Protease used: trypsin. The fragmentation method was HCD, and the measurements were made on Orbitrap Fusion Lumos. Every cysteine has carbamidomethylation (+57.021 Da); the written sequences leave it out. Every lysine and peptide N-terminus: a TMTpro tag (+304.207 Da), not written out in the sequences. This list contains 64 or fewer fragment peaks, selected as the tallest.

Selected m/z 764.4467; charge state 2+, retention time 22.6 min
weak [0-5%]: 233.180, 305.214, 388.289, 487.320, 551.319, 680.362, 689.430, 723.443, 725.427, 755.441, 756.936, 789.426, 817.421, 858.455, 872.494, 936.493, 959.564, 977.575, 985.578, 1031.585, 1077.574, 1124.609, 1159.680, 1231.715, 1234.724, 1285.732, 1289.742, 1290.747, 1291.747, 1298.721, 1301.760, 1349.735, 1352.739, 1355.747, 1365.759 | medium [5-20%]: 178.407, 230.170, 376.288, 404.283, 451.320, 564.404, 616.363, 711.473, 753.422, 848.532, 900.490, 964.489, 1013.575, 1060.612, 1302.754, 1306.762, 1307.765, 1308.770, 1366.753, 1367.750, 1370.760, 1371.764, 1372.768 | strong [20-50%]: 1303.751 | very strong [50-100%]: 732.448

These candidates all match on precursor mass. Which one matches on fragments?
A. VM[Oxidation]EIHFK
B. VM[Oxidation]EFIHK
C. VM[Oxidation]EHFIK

The answer is C. The b and y ions that match come to 8 for A, 8 for B and 12 for C.

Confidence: confident
Peak assignments: tag ion (305.214); a1 (376.288); b1 (404.283); y1 (451.320); b2-64 (487.320); b2 (551.319); y2 (564.404); b3-64 (616.363); b3 (680.362); y3 (711.473); prec-64^2 (732.448); b4-64 (753.422); prec-18^2 (755.441); a4 (789.426); b4 (817.421); y4 (848.532); b5-64 (900.490); a5 (936.493); y5-18 (959.564); b5 (964.489); y5 (977.575); b6-64 (1013.575); y6-64 (1060.612); b6 (1077.574); y6 (1124.609)